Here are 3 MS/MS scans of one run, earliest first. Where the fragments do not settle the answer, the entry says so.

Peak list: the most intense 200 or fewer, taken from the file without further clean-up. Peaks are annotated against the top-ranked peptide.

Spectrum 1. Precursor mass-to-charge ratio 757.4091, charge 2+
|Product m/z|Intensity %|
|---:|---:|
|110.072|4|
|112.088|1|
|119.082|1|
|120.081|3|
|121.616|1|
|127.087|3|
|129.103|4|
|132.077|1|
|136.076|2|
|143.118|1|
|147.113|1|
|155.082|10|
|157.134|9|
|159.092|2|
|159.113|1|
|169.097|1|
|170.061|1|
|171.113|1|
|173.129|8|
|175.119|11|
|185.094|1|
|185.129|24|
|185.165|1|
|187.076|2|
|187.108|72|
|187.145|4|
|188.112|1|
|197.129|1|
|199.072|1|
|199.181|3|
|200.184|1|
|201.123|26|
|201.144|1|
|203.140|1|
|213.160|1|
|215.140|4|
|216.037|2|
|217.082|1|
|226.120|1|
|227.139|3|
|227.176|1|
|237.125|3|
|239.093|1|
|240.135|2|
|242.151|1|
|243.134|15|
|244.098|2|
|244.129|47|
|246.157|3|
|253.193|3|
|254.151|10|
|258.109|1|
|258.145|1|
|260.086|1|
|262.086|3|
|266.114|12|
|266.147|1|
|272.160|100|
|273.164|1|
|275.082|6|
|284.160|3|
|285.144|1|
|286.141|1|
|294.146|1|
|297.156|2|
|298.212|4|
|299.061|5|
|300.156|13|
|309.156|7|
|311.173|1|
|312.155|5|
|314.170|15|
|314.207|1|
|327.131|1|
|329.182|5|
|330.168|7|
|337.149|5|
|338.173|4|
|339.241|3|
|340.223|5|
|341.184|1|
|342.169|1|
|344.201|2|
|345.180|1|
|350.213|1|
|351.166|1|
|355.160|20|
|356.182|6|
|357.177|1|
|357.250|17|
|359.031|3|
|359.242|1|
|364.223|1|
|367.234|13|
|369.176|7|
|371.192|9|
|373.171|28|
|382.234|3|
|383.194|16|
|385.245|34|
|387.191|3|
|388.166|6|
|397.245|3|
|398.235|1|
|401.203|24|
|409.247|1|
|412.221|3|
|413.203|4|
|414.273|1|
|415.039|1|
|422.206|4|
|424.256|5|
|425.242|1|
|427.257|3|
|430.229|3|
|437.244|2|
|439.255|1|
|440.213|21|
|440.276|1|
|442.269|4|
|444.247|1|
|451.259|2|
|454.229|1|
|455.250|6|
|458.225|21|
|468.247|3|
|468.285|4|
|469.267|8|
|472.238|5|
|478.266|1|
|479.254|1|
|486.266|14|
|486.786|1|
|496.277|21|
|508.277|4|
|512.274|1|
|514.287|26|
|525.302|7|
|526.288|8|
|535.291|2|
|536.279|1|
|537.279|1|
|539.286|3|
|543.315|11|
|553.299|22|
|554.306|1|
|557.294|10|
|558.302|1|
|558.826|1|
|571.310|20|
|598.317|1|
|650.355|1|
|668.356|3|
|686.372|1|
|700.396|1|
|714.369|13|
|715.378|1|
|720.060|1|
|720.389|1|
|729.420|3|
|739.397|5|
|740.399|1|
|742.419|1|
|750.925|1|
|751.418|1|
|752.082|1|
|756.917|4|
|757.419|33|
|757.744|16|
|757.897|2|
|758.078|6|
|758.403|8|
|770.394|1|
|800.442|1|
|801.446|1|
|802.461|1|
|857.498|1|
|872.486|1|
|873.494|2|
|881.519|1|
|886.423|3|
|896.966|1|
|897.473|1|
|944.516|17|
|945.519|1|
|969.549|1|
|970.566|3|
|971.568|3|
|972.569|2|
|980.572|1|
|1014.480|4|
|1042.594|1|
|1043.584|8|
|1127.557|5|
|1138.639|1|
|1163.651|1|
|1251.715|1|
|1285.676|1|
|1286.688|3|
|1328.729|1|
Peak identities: none made
Proposed peptides: no confident match

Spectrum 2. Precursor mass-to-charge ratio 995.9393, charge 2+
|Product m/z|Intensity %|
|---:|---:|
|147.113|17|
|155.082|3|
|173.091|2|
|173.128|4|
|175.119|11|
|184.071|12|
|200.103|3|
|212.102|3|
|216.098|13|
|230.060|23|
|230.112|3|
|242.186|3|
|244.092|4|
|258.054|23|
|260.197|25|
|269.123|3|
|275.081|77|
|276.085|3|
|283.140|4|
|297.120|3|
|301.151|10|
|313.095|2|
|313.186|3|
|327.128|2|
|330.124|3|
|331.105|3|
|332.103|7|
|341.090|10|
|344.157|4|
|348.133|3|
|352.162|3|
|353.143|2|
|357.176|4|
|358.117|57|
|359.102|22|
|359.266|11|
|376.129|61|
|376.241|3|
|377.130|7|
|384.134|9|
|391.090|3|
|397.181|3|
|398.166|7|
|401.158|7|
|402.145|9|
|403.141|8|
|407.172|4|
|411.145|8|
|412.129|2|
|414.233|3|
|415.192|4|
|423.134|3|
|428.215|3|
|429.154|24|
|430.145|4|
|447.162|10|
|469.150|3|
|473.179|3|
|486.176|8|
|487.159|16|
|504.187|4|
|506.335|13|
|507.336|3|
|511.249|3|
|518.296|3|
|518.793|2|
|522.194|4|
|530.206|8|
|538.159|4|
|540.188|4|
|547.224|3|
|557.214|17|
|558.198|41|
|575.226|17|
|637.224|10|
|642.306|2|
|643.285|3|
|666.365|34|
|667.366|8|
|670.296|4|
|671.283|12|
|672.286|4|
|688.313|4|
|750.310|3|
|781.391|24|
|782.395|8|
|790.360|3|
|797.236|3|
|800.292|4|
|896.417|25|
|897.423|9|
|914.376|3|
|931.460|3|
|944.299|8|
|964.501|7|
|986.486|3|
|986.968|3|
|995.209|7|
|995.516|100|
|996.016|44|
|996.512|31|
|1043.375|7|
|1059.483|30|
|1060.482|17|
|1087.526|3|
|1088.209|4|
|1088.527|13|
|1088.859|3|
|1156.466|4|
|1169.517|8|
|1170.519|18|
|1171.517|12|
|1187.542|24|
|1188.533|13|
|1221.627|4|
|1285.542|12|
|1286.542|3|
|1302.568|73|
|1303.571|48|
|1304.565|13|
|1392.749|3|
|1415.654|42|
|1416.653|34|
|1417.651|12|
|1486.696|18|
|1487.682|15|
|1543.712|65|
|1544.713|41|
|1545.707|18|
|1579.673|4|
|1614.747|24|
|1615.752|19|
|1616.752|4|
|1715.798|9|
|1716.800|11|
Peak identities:
- y1 +K, 147.113
- y2 +L, 260.197
- y3 +V, 359.266
- y4 +F, 506.335
- y5 +C(cam), 666.365
- y6 +D, 781.391
- y7 +D, 896.417
- y8 +Y, 1059.483
- y9 +Q, 1187.542
- y10 +D, 1302.568
- y11 +I, 1415.654
- y12 +A, 1486.696
- y13 +G, 1543.712
- y14 +A, 1614.747
- y15 +T, 1715.798
- b2 +C(cam)N, 275.081
- b3 +T, 376.129
- b4 +A, 447.162
- b5 +G, 504.187
- b6 +A, 575.226
- b7 +I, 688.313
- y2-H2O, 242.186
- y9-NH3, 1170.519
- y10-NH3, 1285.542
- b2-NH3, 258.054
- b3-H2O, 358.117
- b3-NH3, 359.102
- b4-H2O, 429.154
- b5-H2O, 486.176
- b5-NH3, 487.159
- b6-H2O, 557.214
- b6-NH3, 558.198
- b7-H2O, 670.296
- b7-NH3, 671.283
- b9-NH3, 914.376
- a3, 348.133
- internal TA-H2O, 155.082
- internal TA, 173.091
- internal AGA, 200.103
- internal TAG-H2O, 212.102
- internal NT, 216.098
- internal TAG, 230.112
- internal DQ, 244.092
- internal TAGA, 301.151
- internal AGAI, 313.186
- internal NTAG, 344.157
- internal IDQ, 357.176
- internal DDC(cam), 391.090
- internal DC(cam)F, 423.134
- internal AIDQ, 428.215
- internal DDC(cam)F, 538.159
- b2 isotope, 276.085
- b3 isotope, 377.130
- y4 isotope, 507.336
- y5 isotope, 667.366
- b7-NH3 isotope, 672.286
- y6 isotope, 782.395
- y7 isotope, 897.423
- y8 isotope, 1060.482
- y9-NH3 isotope, 1171.517
- y10-NH3 isotope, 1286.542
- y10 isotope, 1303.571
- y10 2nd isotope, 1304.565
- y11 isotope, 1416.653
- y11 2nd isotope, 1417.651
- y13 isotope, 1544.713
- y13 2nd isotope, 1545.707
- y14 isotope, 1615.752
- y14 2nd isotope, 1616.752
- y15 isotope, 1716.800
Proposed peptides: {"C(cam)NTAGAIDQYDDC(cam)FVLK as its M+1 isotope": 0.99}
Intensity explained: 70%; Protein match: Metalloprotease (FRAAL5601, Q0RE77)

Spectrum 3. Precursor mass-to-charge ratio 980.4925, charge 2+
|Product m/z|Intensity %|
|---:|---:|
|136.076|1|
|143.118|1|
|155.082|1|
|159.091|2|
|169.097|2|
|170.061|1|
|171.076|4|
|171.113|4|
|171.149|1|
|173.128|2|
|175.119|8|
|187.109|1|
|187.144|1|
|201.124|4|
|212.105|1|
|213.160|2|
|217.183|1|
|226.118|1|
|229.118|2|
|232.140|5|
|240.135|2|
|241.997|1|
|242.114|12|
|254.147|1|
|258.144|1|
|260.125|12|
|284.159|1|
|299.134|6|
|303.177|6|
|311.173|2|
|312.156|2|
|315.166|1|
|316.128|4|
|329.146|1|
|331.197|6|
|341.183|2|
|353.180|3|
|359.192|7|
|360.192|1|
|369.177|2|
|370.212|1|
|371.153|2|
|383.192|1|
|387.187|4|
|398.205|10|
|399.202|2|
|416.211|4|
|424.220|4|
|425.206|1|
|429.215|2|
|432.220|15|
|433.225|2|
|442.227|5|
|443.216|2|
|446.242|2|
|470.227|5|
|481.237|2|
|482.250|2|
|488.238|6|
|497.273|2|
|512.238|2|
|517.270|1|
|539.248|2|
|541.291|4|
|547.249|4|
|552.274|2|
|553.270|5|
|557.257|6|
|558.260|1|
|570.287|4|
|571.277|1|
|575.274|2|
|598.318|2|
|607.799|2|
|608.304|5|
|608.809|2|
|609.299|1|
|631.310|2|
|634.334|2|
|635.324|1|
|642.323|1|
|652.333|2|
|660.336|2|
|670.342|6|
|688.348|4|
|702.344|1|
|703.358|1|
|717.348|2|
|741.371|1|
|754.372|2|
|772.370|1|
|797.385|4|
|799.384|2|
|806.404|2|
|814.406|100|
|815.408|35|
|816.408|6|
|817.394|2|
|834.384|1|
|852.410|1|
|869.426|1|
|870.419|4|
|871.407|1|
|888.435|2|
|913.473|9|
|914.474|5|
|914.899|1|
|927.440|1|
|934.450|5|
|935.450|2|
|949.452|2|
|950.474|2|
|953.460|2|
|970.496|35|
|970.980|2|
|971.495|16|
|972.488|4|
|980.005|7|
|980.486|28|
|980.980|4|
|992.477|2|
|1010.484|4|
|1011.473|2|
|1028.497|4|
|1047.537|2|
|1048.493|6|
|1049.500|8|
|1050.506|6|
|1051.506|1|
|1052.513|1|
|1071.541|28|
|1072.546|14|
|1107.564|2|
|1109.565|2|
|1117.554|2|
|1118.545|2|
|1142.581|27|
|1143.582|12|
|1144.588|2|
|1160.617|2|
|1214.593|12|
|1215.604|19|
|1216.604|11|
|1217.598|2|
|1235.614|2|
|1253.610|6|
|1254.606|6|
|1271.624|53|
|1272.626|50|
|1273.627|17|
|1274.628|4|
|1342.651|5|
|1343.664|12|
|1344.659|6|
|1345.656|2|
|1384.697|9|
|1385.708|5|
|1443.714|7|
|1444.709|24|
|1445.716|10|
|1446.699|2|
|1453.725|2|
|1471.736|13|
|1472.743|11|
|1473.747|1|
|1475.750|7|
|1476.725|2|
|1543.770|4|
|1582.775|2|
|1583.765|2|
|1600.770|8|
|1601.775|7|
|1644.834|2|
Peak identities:
- y1 +R, 175.119
- y2 +G, 232.140
- y3 +A, 303.177
- y4 +E, 432.220
- y5 +D, 547.249
- y6 +L, 660.336
- y7 +G, 717.348
- y8 +P, 814.406
- y9 +V, 913.473
- y10 +G, 970.496
- y11 +T, 1071.541
- y12 +A, 1142.581
- y13 +E, 1271.624
- y14 +I, 1384.697
- y15 +S, 1471.736
- y16 +E, 1600.770
- b3 +TSA, 260.125
- b4 +V, 359.192
- b5 +E, 488.238
- b6 +S, 575.274
- b7 +I, 688.348
- b8 +E, 817.394
- b9 +A, 888.435
- y6-H2O, 642.323
- y8-NH3, 797.385
- y10-NH3, 953.460
- y13-H2O, 1253.610
- y13-NH3, 1254.606
- y15-H2O, 1453.725
- y16-H2O, 1582.775
- y16-NH3, 1583.765
- b2-H2O, 171.076
- b3-H2O, 242.114
- b4-H2O, 341.183
- b5-H2O, 470.227
- b6-H2O, 557.257
- b7-H2O, 670.342
- b8-H2O, 799.384
- b9-H2O, 870.419
- b11-H2O, 1028.497
- a4, 331.197
- precursor-H2O^2, 970.980
- internal AV-CO, 143.118
- internal PG, 155.082
- internal AV, 171.113
- internal SI-CO, 173.128
- internal SI, 201.124
- internal VE, 229.118
- internal SAV-H2O, 240.135
- internal SAV, 258.144
- internal GVPG, 311.173
- internal PGLD, 383.192
- internal SAVE, 387.187
- internal PGLDE, 512.238
- b4 isotope, 360.192
- y4 isotope, 433.225
- b6-H2O isotope, 558.260
- y8 isotope, 815.408
- y8 2nd isotope, 816.408
- y9 isotope, 914.474
- y10 isotope, 971.495
- y11 isotope, 1072.546
- y12 isotope, 1143.582
- y12 2nd isotope, 1144.588
- y13 isotope, 1272.626
- y13 2nd isotope, 1273.627
- y13 3rd isotope, 1274.628
- y14 isotope, 1385.708
- y15 isotope, 1472.743
- y15 2nd isotope, 1473.747
- y16 isotope, 1601.775
Proposed peptides: {"TSAVESIEATGVPGLDEAGR as its M+1 isotope": 0.99}
Intensity explained: 65%; Protein match: NADH dehydrogenase/NAD(P)H nitroreductase (FRAAL5471, Q0REK4)

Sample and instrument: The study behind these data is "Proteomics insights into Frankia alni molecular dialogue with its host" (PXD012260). The sample analysed here came from Frankia alni ACN14a. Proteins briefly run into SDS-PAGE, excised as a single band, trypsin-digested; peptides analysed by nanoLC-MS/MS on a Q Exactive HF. The sample: strain: ACN14a. Proteins were digested with trypsin.